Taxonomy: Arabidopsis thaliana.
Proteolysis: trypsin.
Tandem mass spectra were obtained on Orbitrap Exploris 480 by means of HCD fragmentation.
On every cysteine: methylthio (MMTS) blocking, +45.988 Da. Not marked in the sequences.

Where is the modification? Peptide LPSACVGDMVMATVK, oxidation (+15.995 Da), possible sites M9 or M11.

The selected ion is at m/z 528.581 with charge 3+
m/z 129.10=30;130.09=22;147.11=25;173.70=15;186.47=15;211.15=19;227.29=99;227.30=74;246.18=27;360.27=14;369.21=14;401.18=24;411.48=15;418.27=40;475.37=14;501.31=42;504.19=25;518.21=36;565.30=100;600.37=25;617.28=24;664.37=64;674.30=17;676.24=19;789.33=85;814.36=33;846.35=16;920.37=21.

The peptide is LPSACVGDMVM[Oxidation]ATVK, with the modification on M11. The evidence from y5 at 565.30, y6 at 664.37 and b9 at 920.37 fits M11 and not M9.

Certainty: fairly confident, 95%
Identified fragments:
y5 565.30
b8 789.33
y6 664.37
y5-CH4SO 501.31
y4 418.27
b5 518.21
y1-H2O 129.10
y2 246.18
y6-CH4SO 600.37
y1 147.11
int. PSACV 504.19
b6 617.28
y1-NH3 130.09
b9 920.37
b2 211.15
b7 674.30
b4 369.21